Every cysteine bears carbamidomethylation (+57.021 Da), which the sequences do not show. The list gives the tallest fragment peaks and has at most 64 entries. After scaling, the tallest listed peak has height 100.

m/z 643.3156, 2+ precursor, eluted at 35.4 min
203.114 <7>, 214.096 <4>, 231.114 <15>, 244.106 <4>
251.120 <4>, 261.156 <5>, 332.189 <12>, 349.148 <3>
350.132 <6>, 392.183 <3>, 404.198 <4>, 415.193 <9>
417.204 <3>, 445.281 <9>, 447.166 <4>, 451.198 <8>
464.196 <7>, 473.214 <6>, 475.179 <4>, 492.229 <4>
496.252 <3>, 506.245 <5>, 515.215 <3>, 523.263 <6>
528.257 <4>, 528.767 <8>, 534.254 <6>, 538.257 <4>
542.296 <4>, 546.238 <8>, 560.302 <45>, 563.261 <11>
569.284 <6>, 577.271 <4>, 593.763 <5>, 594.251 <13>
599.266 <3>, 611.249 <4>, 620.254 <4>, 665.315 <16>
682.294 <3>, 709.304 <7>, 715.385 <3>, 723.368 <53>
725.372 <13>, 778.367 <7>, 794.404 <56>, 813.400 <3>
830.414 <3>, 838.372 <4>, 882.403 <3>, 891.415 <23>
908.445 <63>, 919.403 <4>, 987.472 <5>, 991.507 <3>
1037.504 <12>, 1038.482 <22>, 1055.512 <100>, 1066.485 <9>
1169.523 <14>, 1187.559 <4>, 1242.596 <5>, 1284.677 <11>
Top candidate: VMFNAYDIANK
Assignment confidence: 0.99
Modifications: none
Formula: C58H88N14O17S
Theoretical neutral mass: 1284.6173 Da
Error: -0.5 ppm
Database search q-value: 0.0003
Taxon: Flavobacterium johnsoniae
Cleavage: one end was not made by the enzyme
Order not shown by the fragments: V1-M2, N10-K11
Peak identities: y9 1055.512, y8 908.445, y7 794.404, y6 723.368, y5 560.302, y8-17 891.415, y9-17 1038.482, b2 231.114, y10-17 1169.523, y3 332.189, y9-18 1037.504, b5 563.261, y4 445.281, b5-17 546.238, int MFNA 464.196, b6-17 709.304, int AYD 350.132, y2 261.156, b4 492.229, y9(2+) 528.257, y5-18 542.296, int NAY 349.148, int YDI 392.183

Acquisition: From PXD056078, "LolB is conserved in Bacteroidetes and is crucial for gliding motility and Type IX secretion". The sample comes from Flavobacterium johnsoniae. The digesting enzyme was trypsin. Tandem mass spectra were obtained on timsTOF Pro.